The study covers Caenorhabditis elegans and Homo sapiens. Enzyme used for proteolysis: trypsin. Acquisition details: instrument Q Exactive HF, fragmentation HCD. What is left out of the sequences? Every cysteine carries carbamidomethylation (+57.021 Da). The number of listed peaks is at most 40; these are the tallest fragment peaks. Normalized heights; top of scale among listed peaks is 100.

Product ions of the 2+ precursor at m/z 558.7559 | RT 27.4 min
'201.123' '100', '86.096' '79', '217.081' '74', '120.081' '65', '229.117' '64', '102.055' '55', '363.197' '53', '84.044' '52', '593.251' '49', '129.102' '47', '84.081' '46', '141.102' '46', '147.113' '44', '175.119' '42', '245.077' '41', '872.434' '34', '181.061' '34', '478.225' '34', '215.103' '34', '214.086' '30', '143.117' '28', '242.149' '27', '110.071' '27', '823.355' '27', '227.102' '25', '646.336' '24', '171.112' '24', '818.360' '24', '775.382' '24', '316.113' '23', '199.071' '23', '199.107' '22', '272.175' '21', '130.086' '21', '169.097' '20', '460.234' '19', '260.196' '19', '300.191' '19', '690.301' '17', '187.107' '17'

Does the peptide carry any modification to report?
No, there is none to report.

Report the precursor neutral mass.
First m/z − 1.00728, then × 2: 1115.497 Da.

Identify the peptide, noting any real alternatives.
#1 DEPEEELQK (0.98)

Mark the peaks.
147.11: y1, 646.34: y5, 775.38: y6, 872.43: y7, 245.08: b2, 129.10: y1-H2O, 130.09: y1-NH3, 217.08: a2, 84.04: E-H2O immonium, 84.08: K-NH3 immonium, 86.10: L/I immonium, 102.06: E immonium

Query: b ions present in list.
b2.

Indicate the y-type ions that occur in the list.
y1, y5, y6 and y7.